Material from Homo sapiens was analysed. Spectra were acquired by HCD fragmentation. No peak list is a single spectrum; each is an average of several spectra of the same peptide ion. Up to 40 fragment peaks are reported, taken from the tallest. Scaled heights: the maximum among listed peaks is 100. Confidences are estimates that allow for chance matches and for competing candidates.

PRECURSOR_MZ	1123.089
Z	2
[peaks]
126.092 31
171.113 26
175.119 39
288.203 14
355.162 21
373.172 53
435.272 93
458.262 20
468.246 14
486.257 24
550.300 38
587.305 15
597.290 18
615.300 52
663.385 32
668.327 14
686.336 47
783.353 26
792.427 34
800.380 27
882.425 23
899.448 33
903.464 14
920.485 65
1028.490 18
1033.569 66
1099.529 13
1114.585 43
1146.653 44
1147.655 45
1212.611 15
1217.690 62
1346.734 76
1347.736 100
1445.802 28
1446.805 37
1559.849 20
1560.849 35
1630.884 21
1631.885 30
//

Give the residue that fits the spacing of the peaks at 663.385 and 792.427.
The gap is 129.042, which matches glutamate (E), residue mass 129.043.

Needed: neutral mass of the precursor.
The expression (m/z − 1.00728) × 2 evaluates to 2244.163 Da.

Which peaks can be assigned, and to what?
175.12 (y1); 288.20 (y2); 435.27 (y3); 550.30 (y4); 663.39 (y5); 792.43 (y6); 920.49 (y7); 1033.57 (y8); 1146.65 (y9); 1217.69 (y10); 1346.73 (y11); 1445.80 (y12); 1559.85 (y13); 1630.88 (y14); 171.11 (b1); 373.17 (b3); 486.26 (b4); 615.30 (b5); 686.34 (b6); 800.38 (b7); 899.45 (b8); 1028.49 (b9); 1099.53 (b10); 1212.61 (b11); 903.46 (y7-17); 355.16 (b3-18); 468.25 (b4-18); 597.29 (b5-18); 668.33 (b6-18); 783.35 (b7-17); 882.43 (b8-17); 458.26 (a4); 587.31 (a5); 1114.59 (prec-17^2); 1147.66 (y9 isotope); 1347.74 (y11 isotope); 1446.81 (y12 isotope); 1560.85 (y13 isotope); 1631.89 (y14 isotope)

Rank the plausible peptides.
[Acetyl]-KSDLEANVEALIQEIDFLR, probability 0.99

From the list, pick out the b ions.
b1, b3, b4, b5, b6, b7, b8, b9, b10 and b11.